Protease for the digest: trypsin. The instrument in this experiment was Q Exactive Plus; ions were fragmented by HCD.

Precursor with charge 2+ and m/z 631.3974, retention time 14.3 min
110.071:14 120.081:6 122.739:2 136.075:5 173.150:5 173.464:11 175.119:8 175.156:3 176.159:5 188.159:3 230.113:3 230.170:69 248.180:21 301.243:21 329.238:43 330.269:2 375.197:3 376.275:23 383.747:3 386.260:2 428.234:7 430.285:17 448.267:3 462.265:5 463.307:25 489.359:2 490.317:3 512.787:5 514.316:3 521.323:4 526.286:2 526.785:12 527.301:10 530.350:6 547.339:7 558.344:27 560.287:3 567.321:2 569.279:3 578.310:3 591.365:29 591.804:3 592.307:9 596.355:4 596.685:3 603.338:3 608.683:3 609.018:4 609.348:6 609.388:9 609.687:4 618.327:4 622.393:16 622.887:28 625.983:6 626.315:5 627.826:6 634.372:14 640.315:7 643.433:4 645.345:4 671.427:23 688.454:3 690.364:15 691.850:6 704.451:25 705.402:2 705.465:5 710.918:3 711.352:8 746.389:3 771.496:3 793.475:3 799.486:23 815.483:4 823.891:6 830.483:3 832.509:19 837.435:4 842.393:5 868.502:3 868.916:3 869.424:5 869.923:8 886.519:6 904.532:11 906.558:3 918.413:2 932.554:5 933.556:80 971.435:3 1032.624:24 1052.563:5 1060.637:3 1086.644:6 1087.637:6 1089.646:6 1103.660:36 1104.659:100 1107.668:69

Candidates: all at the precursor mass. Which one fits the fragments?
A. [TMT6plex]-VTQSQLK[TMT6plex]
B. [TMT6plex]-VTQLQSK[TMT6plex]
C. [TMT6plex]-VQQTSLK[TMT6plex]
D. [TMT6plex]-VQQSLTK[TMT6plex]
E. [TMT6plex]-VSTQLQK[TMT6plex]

B fits best. Matches (b and y ions) = 9 for A, 12 for B, 5 for C, 4 for D and 4 for E.

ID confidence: very high, 99%
Assigned peaks:
230.17,intact tag
301.24,a1
329.24,b1
376.28,y1
430.29,b2
463.31,y2
530.35,a3
558.34,b3
591.37,y3
622.39,p-H2O++
622.89,p-NH3++
643.43,a4
671.43,b4
704.45,y4
771.50,a5
799.49,b5
815.48,y5-NH3
832.51,y5
868.50,b6-H2O
886.52,b6
933.56,y6